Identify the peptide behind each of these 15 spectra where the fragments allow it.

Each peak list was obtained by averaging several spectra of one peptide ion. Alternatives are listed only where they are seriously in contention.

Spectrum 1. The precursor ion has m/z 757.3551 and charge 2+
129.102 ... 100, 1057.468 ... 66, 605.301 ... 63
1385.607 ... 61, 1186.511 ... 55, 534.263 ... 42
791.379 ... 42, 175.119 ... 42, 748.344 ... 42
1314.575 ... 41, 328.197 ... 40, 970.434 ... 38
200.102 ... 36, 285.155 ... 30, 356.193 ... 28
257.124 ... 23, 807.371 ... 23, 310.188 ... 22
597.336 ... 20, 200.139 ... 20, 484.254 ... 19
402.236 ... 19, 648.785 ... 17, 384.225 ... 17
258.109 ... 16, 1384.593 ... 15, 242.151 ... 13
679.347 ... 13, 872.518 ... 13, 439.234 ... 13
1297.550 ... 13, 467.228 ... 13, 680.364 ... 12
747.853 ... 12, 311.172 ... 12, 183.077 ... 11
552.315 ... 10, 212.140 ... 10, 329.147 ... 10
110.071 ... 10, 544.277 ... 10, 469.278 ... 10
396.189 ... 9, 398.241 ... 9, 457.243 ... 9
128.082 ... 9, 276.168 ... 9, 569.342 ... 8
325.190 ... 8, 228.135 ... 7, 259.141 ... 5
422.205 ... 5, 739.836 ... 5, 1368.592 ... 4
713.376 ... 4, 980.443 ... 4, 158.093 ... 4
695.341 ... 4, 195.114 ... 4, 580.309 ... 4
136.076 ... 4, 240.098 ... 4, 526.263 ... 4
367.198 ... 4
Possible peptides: {"KAQESYW[Oxidation]AGNSTR": "secure, 99%"}
Fragment matches:
* 175.119 = y1
* 276.168 = y2
* 534.263 = y5
* 605.301 = y6
* 807.371 = y7
* 970.434 = y8
* 1057.468 = y9
* 1186.511 = y10
* 1314.575 = y11
* 1385.607 = y12
* 200.139 = b2
* 328.197 = b3
* 457.243 = b4
* 544.277 = b5
* 980.443 = b8
* 158.093 = y1-NH3
* 259.141 = y2-NH3
* 1297.550 = y11-NH3
* 648.785 = y11-H2O 2+
* 1368.592 = y12-NH3
* 310.188 = b3-H2O
* 311.172 = b3-NH3
* 439.234 = b4-H2O
* 526.263 = b5-H2O
* 748.344 = precursor-H2O 2+
* 200.102 = internal AQ
* 240.098 = internal QE-H2O
* 258.109 = internal QE
* 329.147 = internal AQE
* 136.076 = imm(Y)

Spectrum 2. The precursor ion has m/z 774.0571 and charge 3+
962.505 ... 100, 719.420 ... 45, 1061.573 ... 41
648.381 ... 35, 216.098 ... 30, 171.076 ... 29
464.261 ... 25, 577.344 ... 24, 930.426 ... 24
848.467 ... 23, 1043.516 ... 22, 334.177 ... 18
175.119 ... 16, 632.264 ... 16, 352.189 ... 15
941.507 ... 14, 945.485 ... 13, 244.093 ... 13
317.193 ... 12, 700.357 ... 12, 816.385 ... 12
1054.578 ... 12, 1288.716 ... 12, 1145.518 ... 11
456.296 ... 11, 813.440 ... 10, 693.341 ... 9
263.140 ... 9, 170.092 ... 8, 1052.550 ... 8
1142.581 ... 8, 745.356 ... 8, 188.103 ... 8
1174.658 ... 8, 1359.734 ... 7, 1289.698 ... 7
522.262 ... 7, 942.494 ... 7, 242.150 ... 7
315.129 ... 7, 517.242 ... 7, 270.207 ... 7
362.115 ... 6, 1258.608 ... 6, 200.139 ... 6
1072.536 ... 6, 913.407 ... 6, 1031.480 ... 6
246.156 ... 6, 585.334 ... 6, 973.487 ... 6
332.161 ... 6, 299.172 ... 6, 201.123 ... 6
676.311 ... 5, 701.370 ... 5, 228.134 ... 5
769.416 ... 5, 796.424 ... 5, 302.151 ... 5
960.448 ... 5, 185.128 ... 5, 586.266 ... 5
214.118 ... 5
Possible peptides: {"[Carboxymethyl]-GTPGFSGADLANLVNEAALFAAR": "secure, 99%"}
Fragment matches:
* 175.119 = y1
* 246.156 = y2
* 317.193 = y3
* 464.261 = y4
* 577.344 = y5
* 648.381 = y6
* 719.420 = y7
* 848.467 = y8
* 962.505 = y9
* 1061.573 = y10
* 1174.658 = y11
* 1359.734 = y13
* 1052.550 = y21 2+
* 945.485 = y9-NH3
* 185.128 = internal LA
* 200.139 = internal NL-CO
* 214.118 = internal VN
* 216.098 = internal SGA
* 228.134 = internal NL
* 244.093 = internal NE
* 299.172 = internal LAN
* 302.151 = internal PGF
* 315.129 = internal NEA
* 517.242 = internal PGFSGA

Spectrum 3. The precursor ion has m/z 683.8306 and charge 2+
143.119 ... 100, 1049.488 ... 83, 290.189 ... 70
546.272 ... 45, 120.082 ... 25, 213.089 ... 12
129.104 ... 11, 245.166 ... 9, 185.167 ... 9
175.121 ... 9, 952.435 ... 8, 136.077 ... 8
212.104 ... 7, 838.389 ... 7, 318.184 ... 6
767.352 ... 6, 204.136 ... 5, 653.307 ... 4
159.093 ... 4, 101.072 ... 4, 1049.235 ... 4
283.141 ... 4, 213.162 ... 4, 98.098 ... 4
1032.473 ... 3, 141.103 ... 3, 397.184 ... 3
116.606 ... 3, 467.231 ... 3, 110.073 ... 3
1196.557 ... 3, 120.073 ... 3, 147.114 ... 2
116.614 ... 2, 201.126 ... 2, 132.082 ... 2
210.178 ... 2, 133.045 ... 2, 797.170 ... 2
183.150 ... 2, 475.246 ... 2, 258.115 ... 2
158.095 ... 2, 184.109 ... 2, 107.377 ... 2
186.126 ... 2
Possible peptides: {"[Carbamidomethyl]-LFPNANWYER": "secure, 99%"}
Fragment matches:
* 175.121 = y1
* 467.231 = y3
* 653.307 = y4
* 767.352 = y5
* 838.389 = y6
* 952.435 = y7
* 1049.488 = y8
* 1196.557 = y9
* 318.184 = b2
* 158.095 = y1-NH3
* 143.119 = a1
* 290.189 = a2
* 184.109 = internal PN-CO
* 212.104 = internal PN
* 283.141 = internal PNA
* 397.184 = internal PNAN
* 120.082 = imm(F)
* 136.077 = imm(Y)
* 159.093 = imm(W)

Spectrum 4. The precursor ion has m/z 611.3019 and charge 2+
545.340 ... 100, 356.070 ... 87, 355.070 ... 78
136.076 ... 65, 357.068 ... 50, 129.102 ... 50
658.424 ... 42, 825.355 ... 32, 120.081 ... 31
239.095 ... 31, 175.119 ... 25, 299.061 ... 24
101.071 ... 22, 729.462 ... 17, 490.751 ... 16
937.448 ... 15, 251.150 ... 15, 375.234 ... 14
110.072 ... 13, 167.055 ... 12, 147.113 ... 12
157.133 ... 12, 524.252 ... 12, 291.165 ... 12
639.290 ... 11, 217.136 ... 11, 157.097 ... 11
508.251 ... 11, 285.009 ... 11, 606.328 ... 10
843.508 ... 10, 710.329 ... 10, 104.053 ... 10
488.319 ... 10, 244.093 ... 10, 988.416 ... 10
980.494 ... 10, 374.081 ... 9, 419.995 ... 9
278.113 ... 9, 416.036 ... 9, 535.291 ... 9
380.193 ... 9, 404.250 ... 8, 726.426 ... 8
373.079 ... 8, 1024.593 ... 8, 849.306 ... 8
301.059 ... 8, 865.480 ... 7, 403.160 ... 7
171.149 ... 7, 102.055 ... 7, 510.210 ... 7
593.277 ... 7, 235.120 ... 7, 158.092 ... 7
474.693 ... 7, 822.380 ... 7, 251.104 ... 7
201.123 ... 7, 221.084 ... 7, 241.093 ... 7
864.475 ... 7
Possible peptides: {"GVQCDLAMIGSK": "probable, 90%"}
Fragment matches:
* 147.113 = y1
* 291.165 = y3
* 404.250 = y4
* 535.291 = y5
* 606.328 = y6
* 937.448 = y9
* 157.097 = b2
* 524.252 = y10-H2O 2+
* 129.102 = a2
* 101.071 = imm(Q)
* 104.053 = imm(M)

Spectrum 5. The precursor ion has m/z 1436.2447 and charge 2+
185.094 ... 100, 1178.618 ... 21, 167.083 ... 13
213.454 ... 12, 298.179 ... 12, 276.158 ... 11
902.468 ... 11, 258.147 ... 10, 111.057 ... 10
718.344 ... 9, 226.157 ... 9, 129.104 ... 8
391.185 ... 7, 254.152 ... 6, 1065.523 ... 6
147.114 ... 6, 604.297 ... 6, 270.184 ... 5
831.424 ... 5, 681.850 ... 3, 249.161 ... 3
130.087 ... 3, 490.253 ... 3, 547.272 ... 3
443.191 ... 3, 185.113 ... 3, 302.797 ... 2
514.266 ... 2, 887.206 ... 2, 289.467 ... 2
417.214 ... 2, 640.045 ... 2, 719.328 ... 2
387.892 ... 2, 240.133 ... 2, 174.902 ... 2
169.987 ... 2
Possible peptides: {"QM[Oxidation]QFFGARANLAKTLLYAINGGVDEK": "probable, 90%"}
Fragment matches:
* 147.114 = y1
* 276.158 = y2
* 391.185 = y3
* 490.253 = y4
* 547.272 = y5
* 604.297 = y6
* 718.344 = y7
* 831.424 = y8
* 902.468 = y9
* 1065.523 = y10
* 1178.618 = y11
* 129.104 = y1-H2O
* 130.087 = y1-NH3
* 258.147 = y2-H2O

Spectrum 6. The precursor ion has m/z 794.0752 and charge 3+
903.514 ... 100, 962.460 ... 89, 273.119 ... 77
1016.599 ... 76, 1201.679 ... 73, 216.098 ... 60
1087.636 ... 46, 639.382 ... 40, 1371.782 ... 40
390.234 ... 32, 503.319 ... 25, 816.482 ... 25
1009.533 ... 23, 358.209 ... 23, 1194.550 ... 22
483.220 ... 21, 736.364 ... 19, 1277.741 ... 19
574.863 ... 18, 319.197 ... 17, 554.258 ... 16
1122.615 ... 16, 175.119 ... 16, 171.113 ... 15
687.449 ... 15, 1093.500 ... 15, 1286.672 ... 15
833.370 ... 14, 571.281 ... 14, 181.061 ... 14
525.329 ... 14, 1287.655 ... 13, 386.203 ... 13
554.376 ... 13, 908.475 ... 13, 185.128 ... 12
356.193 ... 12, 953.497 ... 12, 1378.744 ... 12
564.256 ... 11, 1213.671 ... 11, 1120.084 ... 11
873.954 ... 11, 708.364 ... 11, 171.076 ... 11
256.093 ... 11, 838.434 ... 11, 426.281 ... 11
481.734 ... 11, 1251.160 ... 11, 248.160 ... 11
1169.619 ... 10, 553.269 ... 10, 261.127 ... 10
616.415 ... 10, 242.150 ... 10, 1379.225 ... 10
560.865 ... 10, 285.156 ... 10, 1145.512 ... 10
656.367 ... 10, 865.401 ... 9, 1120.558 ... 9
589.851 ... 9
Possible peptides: {"AC[Carbamidomethyl]RSMLNPGSALLTLSYLGAER": "probable, 90%"}
Fragment matches:
* 175.119 = y1
* 708.364 = y6
* 908.475 = y8
* 1009.533 = y9
* 1122.615 = y10
* 953.497 = y18 2+
* 833.370 = b7
* 1145.512 = b11
* 564.256 = b11-H2O 2+

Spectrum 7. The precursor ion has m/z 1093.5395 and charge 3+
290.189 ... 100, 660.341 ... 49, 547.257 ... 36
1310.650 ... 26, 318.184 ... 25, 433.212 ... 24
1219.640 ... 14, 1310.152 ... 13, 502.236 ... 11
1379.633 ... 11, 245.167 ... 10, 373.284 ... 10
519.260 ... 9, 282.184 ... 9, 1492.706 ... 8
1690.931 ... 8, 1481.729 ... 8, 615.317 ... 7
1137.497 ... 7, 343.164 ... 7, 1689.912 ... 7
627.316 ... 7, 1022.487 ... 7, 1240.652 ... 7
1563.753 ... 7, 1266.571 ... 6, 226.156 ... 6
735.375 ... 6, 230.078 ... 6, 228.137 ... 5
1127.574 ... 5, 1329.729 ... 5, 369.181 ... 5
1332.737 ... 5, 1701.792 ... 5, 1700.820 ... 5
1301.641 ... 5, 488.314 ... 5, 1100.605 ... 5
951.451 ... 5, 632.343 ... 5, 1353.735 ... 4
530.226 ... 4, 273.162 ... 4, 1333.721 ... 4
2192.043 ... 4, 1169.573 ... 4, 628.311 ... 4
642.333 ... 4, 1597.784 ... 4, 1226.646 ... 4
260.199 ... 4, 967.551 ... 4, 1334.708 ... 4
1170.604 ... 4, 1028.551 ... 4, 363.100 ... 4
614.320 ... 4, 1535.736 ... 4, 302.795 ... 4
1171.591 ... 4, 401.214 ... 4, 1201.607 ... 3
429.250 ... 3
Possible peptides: {"[Carbamidomethyl]-FIDNLPAIFAGTFNHALLEDASECS[Carbamidomethyl]DLLK": "secure, 99%"}
Fragment matches:
* 260.199 = y2
* 373.284 = y3
* 488.314 = y4
* 735.375 = y6
* 951.451 = y8
* 1022.487 = y9
* 1137.497 = y10
* 1266.571 = y11
* 1379.633 = y12
* 1492.706 = y13
* 1563.753 = y14
* 1700.820 = y15
* 1169.573 = y21 2+
* 1310.152 = y24 2+
* 318.184 = b2
* 433.212 = b3
* 547.257 = b4
* 660.341 = b5
* 1301.641 = y24-NH3 2+
* 530.226 = b4-NH3
* 642.333 = b5-H2O
* 290.189 = a2
* 519.260 = a4
* 632.343 = a5
* 228.137 = internal NL
* 230.078 = internal DN
* 282.184 = internal LPA
* 343.164 = internal IDN
* 363.100 = internal CS[Carbamidomethyl]D
* 429.250 = internal PAIF
* 1310.650 = y24 2+ isotope

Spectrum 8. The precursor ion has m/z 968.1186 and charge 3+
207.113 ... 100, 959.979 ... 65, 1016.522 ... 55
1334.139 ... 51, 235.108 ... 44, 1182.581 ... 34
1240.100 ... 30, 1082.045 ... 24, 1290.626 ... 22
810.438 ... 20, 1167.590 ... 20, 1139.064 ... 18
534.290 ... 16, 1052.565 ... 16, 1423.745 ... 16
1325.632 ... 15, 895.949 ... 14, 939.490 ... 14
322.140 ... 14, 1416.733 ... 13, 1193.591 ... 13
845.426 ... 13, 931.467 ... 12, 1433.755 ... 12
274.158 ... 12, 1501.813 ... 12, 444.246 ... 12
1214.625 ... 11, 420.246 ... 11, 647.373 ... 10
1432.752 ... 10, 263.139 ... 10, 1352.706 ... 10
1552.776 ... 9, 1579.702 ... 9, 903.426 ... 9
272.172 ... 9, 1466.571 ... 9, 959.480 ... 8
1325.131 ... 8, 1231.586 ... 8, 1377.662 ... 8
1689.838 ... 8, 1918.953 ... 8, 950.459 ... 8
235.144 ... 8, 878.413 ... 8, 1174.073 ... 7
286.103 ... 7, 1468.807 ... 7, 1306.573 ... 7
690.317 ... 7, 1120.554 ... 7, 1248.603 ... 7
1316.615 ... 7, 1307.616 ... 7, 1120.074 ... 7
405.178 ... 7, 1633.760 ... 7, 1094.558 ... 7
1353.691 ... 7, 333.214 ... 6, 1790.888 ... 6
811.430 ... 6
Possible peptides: {"AYSTDSNMLGATHEAK[Carboxymethyl]DLEYLNSSVK": "probable, 90%"}
Fragment matches:
* 333.214 = y3
* 420.246 = y4
* 534.290 = y5
* 647.373 = y6
* 810.438 = y7
* 1052.565 = y9
* 1167.590 = y10
* 1353.691 = y11
* 235.108 = b2
* 322.140 = b3
* 1174.073 = y21-H2O 2+
* 1231.586 = y22-H2O 2+
* 1325.632 = y24-H2O 2+
* 405.178 = b4-H2O
* 207.113 = a2
* 811.430 = y7 isotope

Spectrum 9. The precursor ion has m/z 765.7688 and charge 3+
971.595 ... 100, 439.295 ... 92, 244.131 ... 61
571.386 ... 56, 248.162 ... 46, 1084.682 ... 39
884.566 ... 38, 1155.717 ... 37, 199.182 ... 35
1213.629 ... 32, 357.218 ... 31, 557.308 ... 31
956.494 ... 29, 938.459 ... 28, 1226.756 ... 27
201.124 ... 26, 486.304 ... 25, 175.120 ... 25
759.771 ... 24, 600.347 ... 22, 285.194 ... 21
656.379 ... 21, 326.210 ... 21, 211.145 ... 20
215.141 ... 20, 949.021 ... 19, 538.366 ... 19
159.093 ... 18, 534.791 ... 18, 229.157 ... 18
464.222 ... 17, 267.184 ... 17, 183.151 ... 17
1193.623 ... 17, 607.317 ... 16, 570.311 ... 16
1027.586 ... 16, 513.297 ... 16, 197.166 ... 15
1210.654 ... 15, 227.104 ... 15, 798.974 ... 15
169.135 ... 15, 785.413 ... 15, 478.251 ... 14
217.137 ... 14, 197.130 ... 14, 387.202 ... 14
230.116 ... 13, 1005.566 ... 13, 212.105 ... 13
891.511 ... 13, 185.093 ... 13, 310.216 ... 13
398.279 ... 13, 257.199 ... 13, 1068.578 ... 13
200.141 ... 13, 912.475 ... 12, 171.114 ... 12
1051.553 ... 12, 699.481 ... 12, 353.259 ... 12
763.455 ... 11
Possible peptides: {"K[Carboxy]LLDNAAADLAAISGQKPLITK": "secure, 99%"}
Fragment matches:
* 248.162 = y2
* 571.386 = y5
* 699.481 = y6
* 884.566 = y8
* 971.595 = y9
* 486.304 = y9 2+
* 1084.682 = y10
* 1155.717 = y11
* 1226.756 = y12
* 763.455 = y15 2+
* 798.974 = y16 2+
* 891.511 = y18 2+
* 949.021 = y19 2+
* 1005.566 = y20 2+
* 229.157 = y4-NH3 2+
* 938.459 = b9-H2O
* 1051.553 = b10-H2O
* 1193.623 = b12-H2O
* 759.771 = precursor-H2O 3+
* 183.151 = internal PL-CO
* 197.130 = internal IT-H2O
* 201.124 = internal IS
* 211.145 = internal PL
* 215.141 = internal IT

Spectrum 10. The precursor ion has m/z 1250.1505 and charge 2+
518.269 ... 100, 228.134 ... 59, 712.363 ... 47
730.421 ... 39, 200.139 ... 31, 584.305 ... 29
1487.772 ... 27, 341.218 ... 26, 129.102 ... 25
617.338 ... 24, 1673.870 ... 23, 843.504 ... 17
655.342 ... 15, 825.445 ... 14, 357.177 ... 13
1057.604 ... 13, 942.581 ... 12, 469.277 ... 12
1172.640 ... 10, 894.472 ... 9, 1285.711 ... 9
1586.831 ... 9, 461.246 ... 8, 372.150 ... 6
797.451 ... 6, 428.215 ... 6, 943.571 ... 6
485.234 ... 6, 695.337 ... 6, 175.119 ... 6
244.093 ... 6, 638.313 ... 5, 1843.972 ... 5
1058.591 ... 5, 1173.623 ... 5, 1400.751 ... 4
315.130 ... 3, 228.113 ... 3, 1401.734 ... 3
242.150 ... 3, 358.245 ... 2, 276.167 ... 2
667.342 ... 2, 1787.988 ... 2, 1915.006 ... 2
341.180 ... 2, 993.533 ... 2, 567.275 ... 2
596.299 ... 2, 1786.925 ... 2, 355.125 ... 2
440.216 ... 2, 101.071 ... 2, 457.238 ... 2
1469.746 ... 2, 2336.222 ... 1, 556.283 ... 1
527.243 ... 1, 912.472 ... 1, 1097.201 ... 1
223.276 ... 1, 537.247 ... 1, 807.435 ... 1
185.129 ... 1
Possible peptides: {"[Carboxymethyl]-VALQDAGLSVSDIDDVILVGGQTR": "secure, 98%"}
Fragment matches:
* 175.119 = y1
* 276.167 = y2
* 461.246 = y4
* 518.269 = y5
* 617.338 = y6
* 730.421 = y7
* 843.504 = y8
* 942.581 = y9
* 1057.604 = y10
* 1172.640 = y11
* 1285.711 = y12
* 1400.751 = y13
* 1487.772 = y14
* 1586.831 = y15
* 1673.870 = y16
* 1843.972 = y18
* 1915.006 = y19
* 1469.746 = y14-H2O
* 567.275 = b5-H2O
* 638.313 = b6-H2O
* 695.337 = b7-H2O
* 185.129 = internal AL
* 242.150 = internal LQ
* 244.093 = internal QD
* 315.130 = internal QDA
* 357.177 = internal LQD
* 372.150 = internal QDAG
* 428.215 = internal ALQD
* 101.071 = imm(Q)
* 943.571 = y9 isotope
* 1058.591 = y10 isotope
* 1401.734 = y13 isotope

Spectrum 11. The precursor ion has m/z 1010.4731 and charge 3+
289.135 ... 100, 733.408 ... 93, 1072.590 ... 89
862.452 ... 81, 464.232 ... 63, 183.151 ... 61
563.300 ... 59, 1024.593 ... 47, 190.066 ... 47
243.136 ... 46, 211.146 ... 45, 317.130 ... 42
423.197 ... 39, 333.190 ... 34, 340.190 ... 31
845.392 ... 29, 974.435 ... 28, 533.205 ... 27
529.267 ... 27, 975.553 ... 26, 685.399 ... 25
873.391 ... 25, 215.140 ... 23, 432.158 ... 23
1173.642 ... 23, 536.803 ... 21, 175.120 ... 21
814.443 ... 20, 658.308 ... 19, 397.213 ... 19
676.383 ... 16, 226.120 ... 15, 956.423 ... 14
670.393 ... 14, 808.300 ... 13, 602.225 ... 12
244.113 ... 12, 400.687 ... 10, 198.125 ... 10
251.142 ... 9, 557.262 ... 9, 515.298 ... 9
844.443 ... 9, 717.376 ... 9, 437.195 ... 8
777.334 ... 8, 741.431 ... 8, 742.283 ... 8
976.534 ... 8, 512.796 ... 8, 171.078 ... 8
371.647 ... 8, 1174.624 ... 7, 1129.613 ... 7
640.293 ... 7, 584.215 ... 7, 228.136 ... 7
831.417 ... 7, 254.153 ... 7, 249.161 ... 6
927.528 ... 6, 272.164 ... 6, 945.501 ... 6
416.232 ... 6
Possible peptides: {"GSSLCAVQNGTSIDTSMGM[Oxidation]TPLEGLVMGTR": "uncertain, 60%", "GSSLCAVQNGTSIDTSM[Oxidation]GMTPLEGLVMGTR": "outside chance, 30%"}
The fragments leave the site open.
Fragment matches, taking the likeliest candidate:
* 175.120 = y1
* 333.190 = y3
* 464.232 = y4
* 563.300 = y5
* 676.383 = y6
* 733.408 = y7
* 862.452 = y8
* 1072.590 = y10
* 536.803 = y10 2+
* 1173.642 = y11
* 844.443 = y8-H2O
* 340.190 = internal PLE
* 397.213 = internal PLEG

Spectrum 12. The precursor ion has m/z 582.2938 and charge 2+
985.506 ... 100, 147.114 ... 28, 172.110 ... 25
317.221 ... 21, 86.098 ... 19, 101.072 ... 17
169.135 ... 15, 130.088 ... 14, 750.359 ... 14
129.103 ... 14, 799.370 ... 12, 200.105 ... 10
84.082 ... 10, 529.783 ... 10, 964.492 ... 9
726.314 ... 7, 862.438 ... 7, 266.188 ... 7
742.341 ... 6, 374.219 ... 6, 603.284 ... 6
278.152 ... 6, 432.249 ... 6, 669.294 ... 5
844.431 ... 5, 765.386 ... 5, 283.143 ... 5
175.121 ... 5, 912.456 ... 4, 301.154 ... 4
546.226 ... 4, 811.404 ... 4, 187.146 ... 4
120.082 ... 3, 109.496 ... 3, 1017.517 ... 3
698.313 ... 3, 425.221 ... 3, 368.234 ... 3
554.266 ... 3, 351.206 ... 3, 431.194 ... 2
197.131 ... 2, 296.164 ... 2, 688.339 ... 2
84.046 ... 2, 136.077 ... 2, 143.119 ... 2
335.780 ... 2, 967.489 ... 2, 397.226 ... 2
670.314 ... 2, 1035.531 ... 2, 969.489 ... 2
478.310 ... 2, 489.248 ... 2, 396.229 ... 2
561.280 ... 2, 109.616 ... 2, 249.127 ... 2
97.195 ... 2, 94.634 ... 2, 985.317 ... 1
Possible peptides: {"[Carbamidomethyl]-AATLFNDAQR": "secure, 99%"}
Fragment matches:
* 175.121 = y1
* 374.219 = y3
* 489.248 = y4
* 603.284 = y5
* 750.359 = y6
* 964.492 = y8
* 1035.531 = y9
* 200.105 = b2
* 301.154 = b3
* 1017.517 = y9-H2O
* 283.143 = b3-H2O
* 396.229 = b4-H2O
* 101.072 = a1
* 172.110 = a2
* 84.046 = imm(Q-NH3)
* 86.098 = imm(L/I)
* 120.082 = imm(F)

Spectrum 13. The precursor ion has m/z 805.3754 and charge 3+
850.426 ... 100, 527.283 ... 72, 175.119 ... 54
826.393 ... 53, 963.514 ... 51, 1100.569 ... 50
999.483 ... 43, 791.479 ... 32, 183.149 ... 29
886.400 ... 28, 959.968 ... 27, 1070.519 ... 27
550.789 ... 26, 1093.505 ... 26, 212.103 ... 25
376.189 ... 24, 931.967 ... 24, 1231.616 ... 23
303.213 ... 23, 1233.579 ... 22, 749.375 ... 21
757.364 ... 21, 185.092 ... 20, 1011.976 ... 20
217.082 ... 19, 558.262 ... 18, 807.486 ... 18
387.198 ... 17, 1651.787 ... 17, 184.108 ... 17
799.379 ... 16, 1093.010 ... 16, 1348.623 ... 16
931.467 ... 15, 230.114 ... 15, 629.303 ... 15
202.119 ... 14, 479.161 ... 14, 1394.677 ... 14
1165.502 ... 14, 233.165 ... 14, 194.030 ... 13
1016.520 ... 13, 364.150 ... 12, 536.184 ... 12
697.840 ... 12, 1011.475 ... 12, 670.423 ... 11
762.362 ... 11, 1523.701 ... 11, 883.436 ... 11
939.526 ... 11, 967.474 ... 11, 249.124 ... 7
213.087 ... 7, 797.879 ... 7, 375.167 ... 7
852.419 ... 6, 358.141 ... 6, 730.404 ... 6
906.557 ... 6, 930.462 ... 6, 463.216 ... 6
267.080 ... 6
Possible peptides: {"QTYCGPIGAEYMHITSTEEKR": "secure, 99%"}
Fragment matches:
* 175.119 = y1
* 303.213 = y2
* 749.375 = y6
* 850.426 = y7
* 963.514 = y8
* 1100.569 = y9
* 550.789 = y9 2+
* 1231.616 = y10
* 1394.677 = y11
* 697.840 = y11 2+
* 1523.701 = y12
* 762.362 = y12 2+
* 797.879 = y13 2+
* 1651.787 = y14
* 826.393 = y14 2+
* 931.467 = y16 2+
* 959.968 = y17 2+
* 1011.475 = y18 2+
* 1093.010 = y19 2+
* 230.114 = b2
* 212.103 = b2-H2O
* 213.087 = b2-NH3
* 375.167 = b3-H2O
* 479.161 = b4-NH3
* 536.184 = b5-NH3
* 1165.502 = b11-H2O
* 202.119 = a2
* 799.379 = precursor-H2O 3+
* 267.080 = internal YC
* 364.150 = internal AEY
* 931.967 = y16 2+ isotope
* 1011.976 = y18 2+ isotope
* 1093.505 = y19 2+ isotope

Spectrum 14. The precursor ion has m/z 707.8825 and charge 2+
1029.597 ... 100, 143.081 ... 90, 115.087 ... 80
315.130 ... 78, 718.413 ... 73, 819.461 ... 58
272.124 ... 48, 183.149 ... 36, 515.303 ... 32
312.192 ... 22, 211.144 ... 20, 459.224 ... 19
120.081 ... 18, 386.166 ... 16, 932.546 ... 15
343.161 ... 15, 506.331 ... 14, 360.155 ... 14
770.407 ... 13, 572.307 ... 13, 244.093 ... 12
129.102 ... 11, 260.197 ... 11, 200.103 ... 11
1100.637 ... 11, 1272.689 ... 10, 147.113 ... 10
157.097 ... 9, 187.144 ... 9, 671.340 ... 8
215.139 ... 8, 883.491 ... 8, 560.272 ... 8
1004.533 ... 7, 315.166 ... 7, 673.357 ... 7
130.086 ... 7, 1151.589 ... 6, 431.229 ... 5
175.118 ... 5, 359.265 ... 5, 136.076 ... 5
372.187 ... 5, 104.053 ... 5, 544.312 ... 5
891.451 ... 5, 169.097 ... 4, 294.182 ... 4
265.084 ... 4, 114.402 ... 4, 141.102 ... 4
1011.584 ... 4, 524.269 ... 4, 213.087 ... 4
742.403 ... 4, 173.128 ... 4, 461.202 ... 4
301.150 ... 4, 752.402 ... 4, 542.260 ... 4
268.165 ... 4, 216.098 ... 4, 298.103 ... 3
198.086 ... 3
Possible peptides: {"[Carbamyl]-VGDAPITPDFVLK": "secure, 99%"}
Fragment matches:
* 147.113 = y1
* 260.197 = y2
* 359.265 = y3
* 506.331 = y4
* 718.413 = y6
* 819.461 = y7
* 932.546 = y8
* 1029.597 = y9
* 515.303 = y9 2+
* 1100.637 = y10
* 1272.689 = y12
* 143.081 = b1
* 200.103 = b2
* 315.130 = b3
* 386.166 = b4
* 129.102 = y1-H2O
* 130.086 = y1-NH3
* 1011.584 = y9-H2O
* 115.087 = a1
* 141.102 = internal AP-CO
* 169.097 = internal AP
* 183.149 = internal PI-CO
* 187.144 = internal IT-CO
* 211.144 = internal PI
* 213.087 = internal PD
* 215.139 = internal IT
* 244.093 = internal GDA
* 294.182 = internal PIT-H2O
* 312.192 = internal PIT
* 360.155 = internal PDF
* 459.224 = internal PDFV
* 461.202 = internal TPDF
* 524.269 = internal PITPD
* 572.307 = internal PDFVL
* 671.340 = internal PITPDF
* 120.081 = imm(F)

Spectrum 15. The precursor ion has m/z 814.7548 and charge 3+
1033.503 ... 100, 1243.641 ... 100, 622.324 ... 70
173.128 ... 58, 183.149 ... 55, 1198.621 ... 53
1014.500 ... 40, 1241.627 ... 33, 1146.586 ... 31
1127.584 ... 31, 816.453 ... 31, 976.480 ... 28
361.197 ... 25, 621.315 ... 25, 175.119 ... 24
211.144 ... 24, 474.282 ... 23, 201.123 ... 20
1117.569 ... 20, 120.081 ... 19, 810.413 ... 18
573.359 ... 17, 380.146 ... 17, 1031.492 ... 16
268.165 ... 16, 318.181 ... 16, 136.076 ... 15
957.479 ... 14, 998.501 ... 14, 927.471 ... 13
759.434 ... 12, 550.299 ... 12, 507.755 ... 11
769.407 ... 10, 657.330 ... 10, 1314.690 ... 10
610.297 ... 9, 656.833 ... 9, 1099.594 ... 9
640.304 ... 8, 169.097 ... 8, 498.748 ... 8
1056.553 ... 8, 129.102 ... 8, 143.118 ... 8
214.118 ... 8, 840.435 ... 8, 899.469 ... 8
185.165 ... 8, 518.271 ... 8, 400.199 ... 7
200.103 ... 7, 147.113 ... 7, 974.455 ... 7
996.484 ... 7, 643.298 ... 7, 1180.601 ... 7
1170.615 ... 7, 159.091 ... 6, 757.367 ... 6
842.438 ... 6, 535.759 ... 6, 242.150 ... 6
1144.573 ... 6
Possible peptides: {"SISASGHK[Carbamyl]FGLAPLGC[Carbamidomethyl]GWVIWR": "favoured, 80%", "[Carbamyl]-SISASGHKFGLAPLGC[Carbamidomethyl]GWVIWR": "outside chance, 20%"}
The fragments leave the site open.
Fragment matches, taking the likeliest candidate:
* 175.119 = y1
* 361.197 = y2
* 474.282 = y3
* 573.359 = y4
* 759.434 = y5
* 816.453 = y6
* 976.480 = y7
* 1033.503 = y8
* 1146.586 = y9
* 1243.641 = y10
* 622.324 = y10 2+
* 1314.690 = y11
* 201.123 = b2
* 640.304 = b7
* 173.128 = a2
* 169.097 = internal AP
* 183.149 = internal PL-CO
* 211.144 = internal PL
* 242.150 = internal GLA
* 268.165 = internal PLG
* 318.181 = internal FGL
* 120.081 = imm(F)
* 159.091 = imm(W)

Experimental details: The sample under study is from Escherichia coli. Fragmentation technique: HCD.